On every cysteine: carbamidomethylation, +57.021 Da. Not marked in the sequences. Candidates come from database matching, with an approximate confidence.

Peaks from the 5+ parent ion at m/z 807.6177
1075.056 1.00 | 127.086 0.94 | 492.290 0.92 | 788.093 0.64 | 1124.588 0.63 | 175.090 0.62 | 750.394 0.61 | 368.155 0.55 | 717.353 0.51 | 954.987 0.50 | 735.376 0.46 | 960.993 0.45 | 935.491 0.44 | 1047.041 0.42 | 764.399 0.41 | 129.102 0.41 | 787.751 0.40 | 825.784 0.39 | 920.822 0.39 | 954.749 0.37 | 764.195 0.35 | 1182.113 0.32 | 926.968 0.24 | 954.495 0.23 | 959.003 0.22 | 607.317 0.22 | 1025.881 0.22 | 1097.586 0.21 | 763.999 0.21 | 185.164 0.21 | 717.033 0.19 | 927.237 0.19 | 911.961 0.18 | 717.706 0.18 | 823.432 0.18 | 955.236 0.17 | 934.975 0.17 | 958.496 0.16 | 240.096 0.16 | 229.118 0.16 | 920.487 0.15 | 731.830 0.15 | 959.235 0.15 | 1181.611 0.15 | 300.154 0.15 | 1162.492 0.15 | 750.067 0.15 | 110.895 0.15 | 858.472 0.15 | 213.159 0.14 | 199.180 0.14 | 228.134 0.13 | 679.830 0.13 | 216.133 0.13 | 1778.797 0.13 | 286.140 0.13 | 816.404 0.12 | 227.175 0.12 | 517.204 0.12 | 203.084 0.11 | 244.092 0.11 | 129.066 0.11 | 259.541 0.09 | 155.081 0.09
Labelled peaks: 492.290 [y4]; 607.317 [y5]; 735.376 [y6]; 935.491 [y8]; 1075.056 [y19(2+)]; 717.033 [y19(3+)]; 1124.588 [y20(2+)]; 750.067 [y20(3+)]; 787.751 [y21(3+)]; 858.472 [y23(3+)]; 920.487 [y25(3+)]; 203.084 [b2]; 517.204 [b5]; 1162.492 [b11]; 1181.611 [b33(3+)]; 934.975 [b18-17(2+)]; 175.090 [a2]; 286.140 [DIG internal]; 300.154 [AEV internal]; 920.822 [y25(3+) M+1]
ID: AMQDAEVSKSDIGEVILVGGMTRMPKVQQTVQDLFGR
How sure: 90%
PTMs: none | Molecular formula: C172H289N49O56S3 | Precursor error: +2.1 ppm | Share of listed intensity explained: 36% | Protein match: Stress-70 protein, mitochondrial (HSPA9, P38646) | Species: Homo sapiens | Measured neutral mass: 4033.052 Da

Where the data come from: Taxonomy: Homo sapiens. The proteins were cleaved with trypsin. Acquired with HCD fragmentation.